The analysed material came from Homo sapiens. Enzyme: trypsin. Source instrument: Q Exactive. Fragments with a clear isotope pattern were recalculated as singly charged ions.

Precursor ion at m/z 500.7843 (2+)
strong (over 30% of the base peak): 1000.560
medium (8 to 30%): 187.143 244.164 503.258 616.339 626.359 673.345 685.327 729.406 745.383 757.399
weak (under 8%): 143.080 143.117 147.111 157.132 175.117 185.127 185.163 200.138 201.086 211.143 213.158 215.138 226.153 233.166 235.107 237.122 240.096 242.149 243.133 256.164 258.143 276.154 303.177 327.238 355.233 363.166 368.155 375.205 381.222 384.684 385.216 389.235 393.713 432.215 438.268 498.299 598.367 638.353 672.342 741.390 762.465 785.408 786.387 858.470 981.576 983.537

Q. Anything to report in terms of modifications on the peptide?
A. No modifications to list.

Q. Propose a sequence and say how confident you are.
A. RVEIQMPK
Confidence: 99%

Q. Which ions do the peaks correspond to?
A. {"147.111": "y1", "244.164": "y2", "375.205": "y3", "503.258": "y4", "616.339": "y5", "745.383": "y6", "385.216": "b3", "498.299": "b4", "626.359": "b5", "757.399": "b6", "226.153": "y2-18", "729.406": "a6"}

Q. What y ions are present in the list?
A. y1, y2, y3, y4, y5 and y6.

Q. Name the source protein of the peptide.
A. Septin-9 (SEPTIN9, Q9UHD8), residues 187 to 194.

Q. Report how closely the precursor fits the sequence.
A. Since the calculated m/z is 500.7840, the error works out to +0.5 ppm.

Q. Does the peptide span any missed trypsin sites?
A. Yes, 1: after R1.